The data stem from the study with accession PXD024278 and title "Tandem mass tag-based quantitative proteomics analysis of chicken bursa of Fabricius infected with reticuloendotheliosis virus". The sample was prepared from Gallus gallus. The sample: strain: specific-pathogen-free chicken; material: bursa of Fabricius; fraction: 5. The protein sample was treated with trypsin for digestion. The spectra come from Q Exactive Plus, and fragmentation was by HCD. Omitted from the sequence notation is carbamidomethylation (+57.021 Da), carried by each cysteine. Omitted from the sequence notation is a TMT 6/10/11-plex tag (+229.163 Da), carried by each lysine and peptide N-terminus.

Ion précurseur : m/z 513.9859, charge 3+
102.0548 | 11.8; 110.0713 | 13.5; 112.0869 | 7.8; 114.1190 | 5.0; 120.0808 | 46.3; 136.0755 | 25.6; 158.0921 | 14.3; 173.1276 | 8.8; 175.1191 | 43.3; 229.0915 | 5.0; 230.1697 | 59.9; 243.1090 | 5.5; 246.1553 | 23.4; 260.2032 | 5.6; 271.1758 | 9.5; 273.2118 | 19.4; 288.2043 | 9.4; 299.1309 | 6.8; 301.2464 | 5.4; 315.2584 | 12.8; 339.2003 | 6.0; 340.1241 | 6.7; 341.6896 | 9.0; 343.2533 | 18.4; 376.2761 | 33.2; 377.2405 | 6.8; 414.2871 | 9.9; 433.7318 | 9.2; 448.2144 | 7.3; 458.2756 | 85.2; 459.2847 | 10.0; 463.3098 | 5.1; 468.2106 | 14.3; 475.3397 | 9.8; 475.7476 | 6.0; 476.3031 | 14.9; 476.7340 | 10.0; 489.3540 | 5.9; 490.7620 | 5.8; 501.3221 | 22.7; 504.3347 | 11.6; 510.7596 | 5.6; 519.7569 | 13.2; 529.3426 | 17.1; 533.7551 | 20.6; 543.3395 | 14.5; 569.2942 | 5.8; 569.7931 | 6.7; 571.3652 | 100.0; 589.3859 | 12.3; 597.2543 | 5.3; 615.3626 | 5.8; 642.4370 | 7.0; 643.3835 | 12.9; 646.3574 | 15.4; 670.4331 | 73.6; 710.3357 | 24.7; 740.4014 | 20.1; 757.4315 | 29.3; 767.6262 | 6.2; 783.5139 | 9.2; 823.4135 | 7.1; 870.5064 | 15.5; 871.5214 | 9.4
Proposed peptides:
  IDIVINNAGILR | 99%
Chemical formula: C66[13C]4H123N18[15N]O19; Mass error: +0.7 ppm; Explained intensity: 51%; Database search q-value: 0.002; Precursor neutral mass: 1538.936 Da; Order not shown by the fragments: A8-I10
Interpreted peaks:
102.0548 | 11.8 "unknown"; 110.0713 | 13.5 "unknown"; 112.0869 | 7.8 "immonium R-NH3"; 114.1190 | 5.0 "unknown"; 120.0808 | 46.3 "unknown"; 136.0755 | 25.6 "unknown"; 158.0921 | 14.3 "y1-NH3+"; 173.1276 | 8.8 "unknown"; 175.1191 | 43.3 "y1+"; 229.0915 | 5.0 "internal-NN"; 230.1697 | 59.9 "tag ion"; 243.1090 | 5.5 "internal-NAG"; 246.1553 | 23.4 "unknown"; 260.2032 | 5.6 "unknown"; 271.1758 | 9.5 "y2-NH3+"; 273.2118 | 19.4 "unknown"; 288.2043 | 9.4 "y2+"; 299.1309 | 6.8 "unknown"; 301.2464 | 5.4 "unknown"; 315.2584 | 12.8 "a1+"; 339.2003 | 6.0 "unknown"; 340.1241 | 6.7 "unknown"; 341.6896 | 9.0 "unknown"; 343.2533 | 18.4 "b1+"; 376.2761 | 33.2 "unknown"; 377.2405 | 6.8 "unknown"; 414.2871 | 9.9 "unknown"; 433.7318 | 9.2 "unknown"; 448.2144 | 7.3 "unknown"; 458.2756 | 85.2 "b2+"; 459.2847 | 10.0 "unknown"; 463.3098 | 5.1 "unknown"; 468.2106 | 14.3 "unknown"; 475.3397 | 9.8 "unknown"; 475.7476 | 6.0 "unknown"; 476.3031 | 14.9 "unknown"; 476.7340 | 10.0 "unknown"; 489.3540 | 5.9 "unknown"; 490.7620 | 5.8 "unknown"; 501.3221 | 22.7 "unknown"; 504.3347 | 11.6 "unknown"; 510.7596 | 5.6 "unknown"; 519.7569 | 13.2 "unknown"; 529.3426 | 17.1 "y5+"; 533.7551 | 20.6 "unknown"; 543.3395 | 14.5 "unknown"; 569.2942 | 5.8 "unknown"; 569.7931 | 6.7 "unknown"; 571.3652 | 100.0 "b3+"; 589.3859 | 12.3 "unknown"; 597.2543 | 5.3 "unknown"; 615.3626 | 5.8 "unknown"; 642.4370 | 7.0 "a4+"; 643.3835 | 12.9 "y6+"; 646.3574 | 15.4 "unknown"; 670.4331 | 73.6 "b4+"; 710.3357 | 24.7 "unknown"; 740.4014 | 20.1 "y7-NH3+"; 757.4315 | 29.3 "y7+"; 767.6262 | 6.2 "unknown"; 783.5139 | 9.2 "b5+"; 823.4135 | 7.1 "unknown"; 870.5064 | 15.5 "y8+"; 871.5214 | 9.4 "unknown"